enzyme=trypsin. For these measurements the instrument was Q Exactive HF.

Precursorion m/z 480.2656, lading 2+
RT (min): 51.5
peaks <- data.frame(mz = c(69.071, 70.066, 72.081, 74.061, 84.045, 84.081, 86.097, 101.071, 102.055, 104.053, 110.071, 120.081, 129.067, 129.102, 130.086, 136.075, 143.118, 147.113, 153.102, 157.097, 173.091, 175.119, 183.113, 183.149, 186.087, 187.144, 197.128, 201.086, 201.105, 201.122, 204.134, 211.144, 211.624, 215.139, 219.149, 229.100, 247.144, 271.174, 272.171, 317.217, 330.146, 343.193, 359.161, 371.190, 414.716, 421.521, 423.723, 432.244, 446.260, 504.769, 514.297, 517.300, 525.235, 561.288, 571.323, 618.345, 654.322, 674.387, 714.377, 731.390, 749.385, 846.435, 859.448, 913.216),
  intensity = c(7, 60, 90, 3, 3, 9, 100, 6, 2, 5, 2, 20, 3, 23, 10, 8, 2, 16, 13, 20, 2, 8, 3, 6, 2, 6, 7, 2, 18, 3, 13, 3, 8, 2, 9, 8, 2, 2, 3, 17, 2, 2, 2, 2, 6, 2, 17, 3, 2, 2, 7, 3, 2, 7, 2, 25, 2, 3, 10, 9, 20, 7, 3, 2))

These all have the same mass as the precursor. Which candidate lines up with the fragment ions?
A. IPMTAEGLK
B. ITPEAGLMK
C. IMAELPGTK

IPMTAEGLK, listed as A.

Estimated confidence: 99%
Interpreted peaks: 86.097 = immonium L/I | 70.066 = immonium P | 618.345 = y6 | 129.102 = y1-H2O | 749.385 = y7 | 201.105 = int(PM-CO) | 317.217 = y3 | 423.723 = y8 2+ | 147.113 = y1 | 130.086 = y1-NH3 | 84.081 = immonium K-NH3 | 229.100 = int(PM) | 846.435 = y8 | 414.716 = y8-H2O 2+ | 183.149 = a2 | 104.053 = immonium M | 517.300 = y5 | 211.144 = b2 | 84.045 = immonium E-H2O | 74.061 = immonium T | 330.146 = int(PMT) | 446.260 = y4 | 201.086 = int(AE) | 173.091 = int(TA) | 371.190 = int(AEGL) | 102.055 = immonium E